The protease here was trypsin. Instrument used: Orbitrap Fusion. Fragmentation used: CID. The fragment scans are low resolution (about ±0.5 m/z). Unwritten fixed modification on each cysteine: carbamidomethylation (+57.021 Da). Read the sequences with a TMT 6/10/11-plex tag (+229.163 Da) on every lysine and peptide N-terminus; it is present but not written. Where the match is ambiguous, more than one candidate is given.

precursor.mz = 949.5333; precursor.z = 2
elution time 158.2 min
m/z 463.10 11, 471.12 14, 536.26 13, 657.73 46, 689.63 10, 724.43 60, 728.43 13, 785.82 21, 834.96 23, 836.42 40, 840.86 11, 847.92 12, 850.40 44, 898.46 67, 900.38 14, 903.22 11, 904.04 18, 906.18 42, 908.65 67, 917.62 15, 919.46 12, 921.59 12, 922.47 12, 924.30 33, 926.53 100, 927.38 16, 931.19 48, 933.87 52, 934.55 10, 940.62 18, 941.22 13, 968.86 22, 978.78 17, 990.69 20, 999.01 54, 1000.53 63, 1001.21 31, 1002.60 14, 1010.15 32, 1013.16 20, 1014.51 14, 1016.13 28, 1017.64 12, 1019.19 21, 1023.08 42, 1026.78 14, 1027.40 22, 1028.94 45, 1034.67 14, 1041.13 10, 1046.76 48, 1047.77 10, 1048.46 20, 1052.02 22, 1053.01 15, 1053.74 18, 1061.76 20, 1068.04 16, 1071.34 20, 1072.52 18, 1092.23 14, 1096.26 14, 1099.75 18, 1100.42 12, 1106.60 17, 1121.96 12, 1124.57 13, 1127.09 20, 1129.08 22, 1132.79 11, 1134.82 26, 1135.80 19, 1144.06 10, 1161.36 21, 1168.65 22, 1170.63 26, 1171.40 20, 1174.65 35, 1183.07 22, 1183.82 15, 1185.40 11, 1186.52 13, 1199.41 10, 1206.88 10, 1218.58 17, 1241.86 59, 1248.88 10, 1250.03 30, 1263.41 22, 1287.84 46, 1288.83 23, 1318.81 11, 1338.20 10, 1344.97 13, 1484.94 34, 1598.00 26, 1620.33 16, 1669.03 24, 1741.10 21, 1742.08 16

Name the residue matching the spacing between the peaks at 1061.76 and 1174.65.
The residue mass of leucine or isoleucine (L/I) is 113.08, which matches the gap of 112.89.

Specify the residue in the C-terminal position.
Residue: lysine (K).

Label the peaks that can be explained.
536.26 y2 +CK | 724.43 y4 +ST | 1000.53 y6 +YL | 1099.75 y7 +V | 1170.63 y8 +A | 1241.86 y9 +A | 1484.94 y11 +GW | 1598.00 y12 +L | 728.43 b5 | 898.46 b7 +AV | 1061.76 b8 +Y | 1174.65 b9 +L | 940.62 precursor-H2O++

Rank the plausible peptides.
ALGWAAVYLSTCK [0.99]